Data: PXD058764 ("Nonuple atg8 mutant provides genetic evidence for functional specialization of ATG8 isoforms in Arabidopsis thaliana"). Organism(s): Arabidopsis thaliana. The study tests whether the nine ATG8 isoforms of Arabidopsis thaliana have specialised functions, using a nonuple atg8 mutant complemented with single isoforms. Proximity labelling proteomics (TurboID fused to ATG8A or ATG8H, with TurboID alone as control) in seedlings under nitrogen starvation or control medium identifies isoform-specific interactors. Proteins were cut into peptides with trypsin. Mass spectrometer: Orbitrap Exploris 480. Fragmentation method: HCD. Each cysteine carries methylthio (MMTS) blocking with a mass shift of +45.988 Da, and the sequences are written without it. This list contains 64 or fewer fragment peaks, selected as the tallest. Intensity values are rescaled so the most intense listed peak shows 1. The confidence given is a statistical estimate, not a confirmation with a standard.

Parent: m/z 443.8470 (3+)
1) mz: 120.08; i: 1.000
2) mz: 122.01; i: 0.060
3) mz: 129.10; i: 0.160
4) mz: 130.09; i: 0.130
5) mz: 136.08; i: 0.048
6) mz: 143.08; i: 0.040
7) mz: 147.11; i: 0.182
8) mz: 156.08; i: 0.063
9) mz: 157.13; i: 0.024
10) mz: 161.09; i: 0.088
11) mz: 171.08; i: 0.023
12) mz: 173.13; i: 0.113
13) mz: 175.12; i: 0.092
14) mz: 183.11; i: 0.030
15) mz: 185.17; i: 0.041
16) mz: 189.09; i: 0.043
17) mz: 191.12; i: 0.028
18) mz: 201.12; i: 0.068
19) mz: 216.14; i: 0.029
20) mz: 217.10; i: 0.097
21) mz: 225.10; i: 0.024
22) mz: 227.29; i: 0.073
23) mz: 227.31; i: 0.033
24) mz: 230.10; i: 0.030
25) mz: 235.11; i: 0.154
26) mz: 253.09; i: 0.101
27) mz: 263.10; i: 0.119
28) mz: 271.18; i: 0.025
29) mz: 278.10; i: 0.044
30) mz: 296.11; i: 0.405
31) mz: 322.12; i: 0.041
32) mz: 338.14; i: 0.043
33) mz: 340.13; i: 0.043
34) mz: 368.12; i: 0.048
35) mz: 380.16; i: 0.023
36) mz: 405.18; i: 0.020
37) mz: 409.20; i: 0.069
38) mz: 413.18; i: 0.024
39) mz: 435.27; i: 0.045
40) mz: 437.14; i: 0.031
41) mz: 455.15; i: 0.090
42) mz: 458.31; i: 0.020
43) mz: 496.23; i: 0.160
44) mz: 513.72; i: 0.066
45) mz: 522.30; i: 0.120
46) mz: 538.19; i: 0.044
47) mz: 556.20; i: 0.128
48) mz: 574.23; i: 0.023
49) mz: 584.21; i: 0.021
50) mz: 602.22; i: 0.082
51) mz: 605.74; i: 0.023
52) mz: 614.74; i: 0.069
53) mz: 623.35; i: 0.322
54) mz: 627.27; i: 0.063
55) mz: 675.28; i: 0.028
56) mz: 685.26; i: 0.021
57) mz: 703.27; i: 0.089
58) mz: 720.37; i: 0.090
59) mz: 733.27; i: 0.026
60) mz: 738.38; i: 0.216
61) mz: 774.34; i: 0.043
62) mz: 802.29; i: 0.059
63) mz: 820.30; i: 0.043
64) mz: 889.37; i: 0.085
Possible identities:
  TSDHDFMSICK - 50%
  TSDHDFMSLCK - 50%
Leucine and isoleucine cannot be told apart here.
Ion assignments, assuming the first:
120.08	F immonium
129.10	y1-H2O
130.09	y1-NH3
147.11	y1
161.09	a2
171.08	b2-H2O
173.13	SI-CO internal
183.11	SI-H2O internal
189.09	b2
201.12	SI internal
225.10	DH-CO internal
235.11	DF-CO internal
253.09	DH internal
263.10	DF internal
278.10	y2-H2O
296.11	y2
322.12	SDH-H2O internal
340.13	SDH internal
368.12	DHD internal
409.20	y3
455.15	SDHD internal
496.23	y4
513.72	y8^2
538.19	b5-H2O
556.20	b5
605.74	y10-H2O^2
614.74	y10^2
627.27	y5
675.28	a6
685.26	b6-H2O
703.27	b6
774.34	y6
889.37	y7